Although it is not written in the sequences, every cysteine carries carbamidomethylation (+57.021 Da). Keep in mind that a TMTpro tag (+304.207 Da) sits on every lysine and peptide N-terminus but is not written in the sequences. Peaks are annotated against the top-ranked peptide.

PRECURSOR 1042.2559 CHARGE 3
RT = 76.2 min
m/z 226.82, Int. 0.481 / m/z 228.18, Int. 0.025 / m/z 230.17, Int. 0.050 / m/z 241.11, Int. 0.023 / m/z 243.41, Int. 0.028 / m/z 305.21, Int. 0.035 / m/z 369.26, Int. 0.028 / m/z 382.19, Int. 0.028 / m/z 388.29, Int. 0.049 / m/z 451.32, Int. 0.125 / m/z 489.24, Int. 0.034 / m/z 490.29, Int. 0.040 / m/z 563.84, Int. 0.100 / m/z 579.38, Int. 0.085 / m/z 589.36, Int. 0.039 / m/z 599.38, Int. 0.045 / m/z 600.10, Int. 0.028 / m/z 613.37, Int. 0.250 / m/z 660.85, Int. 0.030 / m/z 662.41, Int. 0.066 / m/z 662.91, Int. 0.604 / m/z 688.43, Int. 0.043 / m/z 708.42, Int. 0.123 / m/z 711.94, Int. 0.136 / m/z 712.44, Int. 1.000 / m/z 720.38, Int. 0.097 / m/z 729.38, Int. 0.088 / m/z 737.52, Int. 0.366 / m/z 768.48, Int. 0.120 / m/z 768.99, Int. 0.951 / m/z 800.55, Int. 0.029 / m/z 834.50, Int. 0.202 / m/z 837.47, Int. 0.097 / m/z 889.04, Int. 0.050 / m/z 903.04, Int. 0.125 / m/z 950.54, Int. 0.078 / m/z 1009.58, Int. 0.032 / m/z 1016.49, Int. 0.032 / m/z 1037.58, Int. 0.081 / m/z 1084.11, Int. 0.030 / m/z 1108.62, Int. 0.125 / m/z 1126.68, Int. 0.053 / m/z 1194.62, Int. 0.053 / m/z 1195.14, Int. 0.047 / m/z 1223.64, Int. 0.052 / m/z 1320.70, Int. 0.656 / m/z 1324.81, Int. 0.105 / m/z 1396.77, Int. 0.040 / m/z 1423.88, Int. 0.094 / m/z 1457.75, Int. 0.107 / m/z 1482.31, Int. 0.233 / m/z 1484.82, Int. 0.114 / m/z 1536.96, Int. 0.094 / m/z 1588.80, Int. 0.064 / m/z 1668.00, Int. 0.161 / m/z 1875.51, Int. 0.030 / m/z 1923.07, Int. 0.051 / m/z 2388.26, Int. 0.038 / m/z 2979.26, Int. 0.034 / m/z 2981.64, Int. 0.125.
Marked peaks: 451.32 y1 +K, 579.38 y2 +Q, 708.42 y3 +E, 837.47 y4 +E, 950.54 y5 +L, 1037.58 y6 +S, 1108.62 y7 +A, 1223.64 y8 +D, 1320.70 y9 +P, 660.85 y9²⁺, 1457.75 y10 +H, 729.38 y10²⁺, 1588.80 y11 +M, 2388.26 y18, 1194.62 y18²⁺, 737.52 b1 +K, 369.26 b1²⁺, 1126.68 b4 +PYE, 563.84 b4²⁺, 613.37 b5²⁺ +V, 1324.81 b6 +V, 662.91 b6²⁺, 1423.88 b7 +V, 712.44 b7²⁺, 1536.96 b8 +L, 768.99 b8²⁺, 1668.00 b9 +M, 834.50 b9²⁺, 903.04 b10²⁺ +H, 720.38 y10-H2O²⁺, 382.19 LMH internal, 489.24 PYEV internal, 305.21 whole tag
Candidates, best first:
  KPYEVVVLMHPDASLEEQK - 99%
Modified residues: only the fixed ones
Molecular formula: C123[13C]21H233N27[15N]6O40S
Error: -0.0 ppm
Intensity explained: 75%
Bonds covered: 16 of 18
Protein match: Small ribosomal subunit protein bS6 (rpsF, Q6MRP3)

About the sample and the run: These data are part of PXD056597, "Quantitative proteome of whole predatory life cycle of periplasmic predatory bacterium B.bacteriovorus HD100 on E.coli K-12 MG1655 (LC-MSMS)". The analysed material came from Bdellovibrio bacteriovorus HD100. Proteolysis: trypsin. Source instrument: Orbitrap Fusion Lumos.